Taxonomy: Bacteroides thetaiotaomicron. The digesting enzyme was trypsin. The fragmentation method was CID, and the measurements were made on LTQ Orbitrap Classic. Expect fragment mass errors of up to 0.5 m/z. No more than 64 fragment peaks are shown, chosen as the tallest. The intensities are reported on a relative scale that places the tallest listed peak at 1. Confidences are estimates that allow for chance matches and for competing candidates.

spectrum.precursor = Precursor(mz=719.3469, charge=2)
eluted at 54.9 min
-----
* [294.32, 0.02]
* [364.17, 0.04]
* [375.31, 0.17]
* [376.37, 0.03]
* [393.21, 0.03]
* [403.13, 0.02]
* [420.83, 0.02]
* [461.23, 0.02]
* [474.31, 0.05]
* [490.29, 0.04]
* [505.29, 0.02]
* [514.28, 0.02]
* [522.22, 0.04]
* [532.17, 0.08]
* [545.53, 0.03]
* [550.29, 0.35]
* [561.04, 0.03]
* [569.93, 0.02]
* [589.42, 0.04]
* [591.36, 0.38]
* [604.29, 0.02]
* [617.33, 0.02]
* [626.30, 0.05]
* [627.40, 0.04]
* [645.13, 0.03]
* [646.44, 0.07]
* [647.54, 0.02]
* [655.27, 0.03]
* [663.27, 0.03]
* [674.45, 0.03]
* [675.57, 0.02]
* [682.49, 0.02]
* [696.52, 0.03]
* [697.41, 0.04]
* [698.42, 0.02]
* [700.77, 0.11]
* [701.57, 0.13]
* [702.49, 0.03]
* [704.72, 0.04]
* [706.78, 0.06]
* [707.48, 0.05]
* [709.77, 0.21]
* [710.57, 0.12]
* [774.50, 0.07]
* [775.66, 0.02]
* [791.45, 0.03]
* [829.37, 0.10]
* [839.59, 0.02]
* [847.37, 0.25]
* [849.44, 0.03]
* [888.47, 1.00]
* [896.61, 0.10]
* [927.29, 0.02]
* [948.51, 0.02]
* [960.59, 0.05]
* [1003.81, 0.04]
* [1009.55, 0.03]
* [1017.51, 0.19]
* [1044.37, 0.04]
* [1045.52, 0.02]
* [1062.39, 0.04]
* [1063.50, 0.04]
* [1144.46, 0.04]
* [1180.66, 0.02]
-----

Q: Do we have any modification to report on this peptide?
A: Modifications to report: none.

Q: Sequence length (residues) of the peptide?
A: 13 residues long.

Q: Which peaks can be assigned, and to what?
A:
y2 294.32
y5 591.36
y7 791.45
y8 888.47
y9 1017.51
y10 1180.66
y11²⁺ 626.30
b5 550.29
b8 847.37
b11 1144.46
y7-NH3 774.50
b4-H2O 403.13
b5-H2O 532.17
b8-H2O 829.37
a4 393.21
a5 522.22
y7-NH3+i 775.66

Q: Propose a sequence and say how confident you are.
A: ADAYEPSIPAEFK
Posterior probability: 0.99
Alternative assignments: none close

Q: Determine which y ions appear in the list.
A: y2, y5, y7, y8, y9, y10 and y11.

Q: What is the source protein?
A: Lysozyme (ERS852557_01746, A0A174R9K7), residues 103 to 115.